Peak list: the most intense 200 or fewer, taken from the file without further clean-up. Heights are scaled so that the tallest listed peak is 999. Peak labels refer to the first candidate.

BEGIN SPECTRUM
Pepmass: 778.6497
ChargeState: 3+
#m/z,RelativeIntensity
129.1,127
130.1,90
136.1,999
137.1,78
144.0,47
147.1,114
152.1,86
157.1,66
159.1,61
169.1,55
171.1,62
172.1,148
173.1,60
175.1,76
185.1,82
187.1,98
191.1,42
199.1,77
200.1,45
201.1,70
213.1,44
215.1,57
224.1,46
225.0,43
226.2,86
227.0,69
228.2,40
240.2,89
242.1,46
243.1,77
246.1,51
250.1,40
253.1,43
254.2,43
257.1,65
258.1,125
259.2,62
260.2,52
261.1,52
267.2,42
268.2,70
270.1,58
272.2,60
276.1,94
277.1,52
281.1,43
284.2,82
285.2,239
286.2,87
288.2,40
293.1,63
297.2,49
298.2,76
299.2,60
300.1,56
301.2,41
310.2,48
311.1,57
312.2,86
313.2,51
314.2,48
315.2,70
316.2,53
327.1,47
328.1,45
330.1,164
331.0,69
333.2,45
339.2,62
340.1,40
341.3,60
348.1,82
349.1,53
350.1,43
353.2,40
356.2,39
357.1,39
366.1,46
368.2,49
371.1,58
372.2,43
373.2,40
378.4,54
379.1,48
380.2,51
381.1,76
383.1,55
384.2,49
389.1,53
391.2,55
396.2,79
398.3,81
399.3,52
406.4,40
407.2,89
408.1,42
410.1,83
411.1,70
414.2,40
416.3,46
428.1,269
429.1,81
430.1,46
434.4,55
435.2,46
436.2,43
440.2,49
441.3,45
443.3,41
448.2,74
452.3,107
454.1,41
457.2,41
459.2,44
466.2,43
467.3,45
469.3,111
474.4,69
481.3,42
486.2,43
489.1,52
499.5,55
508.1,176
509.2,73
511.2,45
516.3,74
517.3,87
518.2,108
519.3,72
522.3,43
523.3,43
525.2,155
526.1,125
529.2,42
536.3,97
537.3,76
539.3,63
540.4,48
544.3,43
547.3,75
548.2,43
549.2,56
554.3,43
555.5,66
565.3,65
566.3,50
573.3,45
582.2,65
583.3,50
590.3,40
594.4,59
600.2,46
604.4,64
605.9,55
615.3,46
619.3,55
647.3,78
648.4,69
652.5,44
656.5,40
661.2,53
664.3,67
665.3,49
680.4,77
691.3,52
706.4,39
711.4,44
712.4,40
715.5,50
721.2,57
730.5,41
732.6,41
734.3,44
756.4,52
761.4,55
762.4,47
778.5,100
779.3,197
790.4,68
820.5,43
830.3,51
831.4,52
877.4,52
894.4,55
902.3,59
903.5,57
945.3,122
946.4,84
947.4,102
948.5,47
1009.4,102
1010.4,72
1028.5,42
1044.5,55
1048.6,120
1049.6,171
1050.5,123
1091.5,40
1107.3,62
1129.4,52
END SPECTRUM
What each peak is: 147.1 is y1, 276.1 is y2, 391.2 is y3, 448.2 is y4, 615.3 is y5, 1107.3 is y9, 172.1 is b2, 285.2 is b3, 398.3 is b4, 469.3 is b5, 711.4 is b7, 129.1 is y1-H2O, 258.1 is y2-H2O, 517.3 is y5-H3PO4, 1009.4 is y9-H3PO4, 452.3 is b5-NH3, 1010.4 is y9-H3PO4 isotope
Best match: NGILAIEGTGSDVDDDM(ox)S(ph)GDEK
Posterior probability: 98%
Alternative assignments: -
Molecular formula: C89H145N24O45PS
Calculated mass: 2332.9254 Da
Share of listed intensity explained: 12%
Backbone bonds with an ion: 11 of 21
Protein's organism: Mus musculus
Order not shown by the fragments: N1-G2, I6-E7, G8-V13, D14-M17

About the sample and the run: Source organism: Mus musculus. Acquisition was done on Orbitrap Fusion Lumos. Fragment m/z values are accurate only to about 0.5.